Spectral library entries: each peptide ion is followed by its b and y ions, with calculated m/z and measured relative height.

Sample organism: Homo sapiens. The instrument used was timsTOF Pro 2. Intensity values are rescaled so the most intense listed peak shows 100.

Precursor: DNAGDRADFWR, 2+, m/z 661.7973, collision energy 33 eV
- 508.267,100 y3
- 623.294,58 y4
- 629.264,9 b6
- 694.331,41 y5
- 700.301,10 b7
- 815.328,86 b8
- 962.396,80 b9
- 1148.476,19 b10
- 1207.560,18 y10

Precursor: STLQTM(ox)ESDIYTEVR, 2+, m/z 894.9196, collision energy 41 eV
- 403.230,64 y3
- 430.230,31 b4
- 504.278,46 y4
- 531.277,55 b5
- 667.341,100 y5
- 780.425,50 y6
- 807.355,17 b7
- 895.452,31 y7
- 982.484,27 y8
- 1111.527,13 y9
- 1122.498,74 b10
- 1258.562,85 y10
- 1359.610,60 y11

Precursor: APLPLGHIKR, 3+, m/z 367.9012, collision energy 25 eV
- 305.693,34 y5++
- 362.235,51 y6++
- 410.761,100 y7++
- 416.298,48 y3
- 553.357,39 y4
- 610.378,38 y5
- 723.462,34 y6
- 820.515,36 y7

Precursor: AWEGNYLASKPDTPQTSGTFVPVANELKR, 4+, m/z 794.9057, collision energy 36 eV
- 258.124,67 b2
- 365.714,44 y6++
- 387.166,25 b3
- 416.298,28 y3
- 444.188,32 b4
- 463.775,74 y8++
- 513.309,68 y9++
- 545.341,8 y4
- 558.231,52 b5
- 560.775,20 b10++
- 586.843,48 y10++
- 637.367,42 y11++
- 659.383,62 y5
- 665.878,24 y12++
- 721.294,40 b6
- 730.421,32 y6
- 759.917,47 y14++
- 765.865,37 b14++
- 829.489,15 y7
- 829.894,40 b15++
- 834.378,18 b7
- 872.473,100 y16++
- 905.415,30 b8
- 922.997,37 y17++
- 926.542,80 y8
- 980.510,94 y18++
- 1025.610,11 y9
- 1029.037,69 y19++
- 1076.503,20 b20++
- 1093.084,8 y20++
- 1120.542,9 b10
- 1136.600,20 y21++
- 1172.119,38 y22++
- 1172.679,37 y10
- 1273.726,36 y11
- 1330.748,29 y12
- 1518.828,45 y14

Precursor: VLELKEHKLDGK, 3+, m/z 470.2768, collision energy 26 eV
- 204.134,35 y2
- 319.161,72 y3
- 349.203,17 y6++
- 413.725,32 y7++
- 432.245,29 y4
- 455.286,18 b4
- 477.772,73 y8++
- 534.314,19 y9++
- 560.340,56 y5
- 598.835,38 y10++
- 603.348,20 b10++
- 655.377,100 y11++
- 697.399,7 y6
- 712.424,23 b6
- 826.442,23 y7
- 849.483,9 b7
- 954.537,23 y8
- 1067.621,7 y9
- 1196.663,7 y10

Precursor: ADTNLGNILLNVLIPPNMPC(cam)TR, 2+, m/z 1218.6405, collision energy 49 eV
- 515.246,16 b5
- 533.250,61 y4
- 664.291,36 y5
- 686.310,18 b7
- 875.386,9 y7
- 912.479,40 b9
- 972.439,100 y8
- 1025.563,35 b10
- 1085.523,49 y9
- 1139.605,28 b11
- 1198.607,38 y10
- 1238.674,41 b12
- 1297.676,31 y11
- 1351.758,37 b13
- 1411.719,9 y12
- 1464.842,24 b14
- 1637.887,20 y14

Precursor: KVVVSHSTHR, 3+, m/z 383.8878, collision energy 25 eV
- 413.226,100 y3
- 500.258,82 y4
- 650.398,52 b6
- 724.349,79 y6
- 823.417,76 y7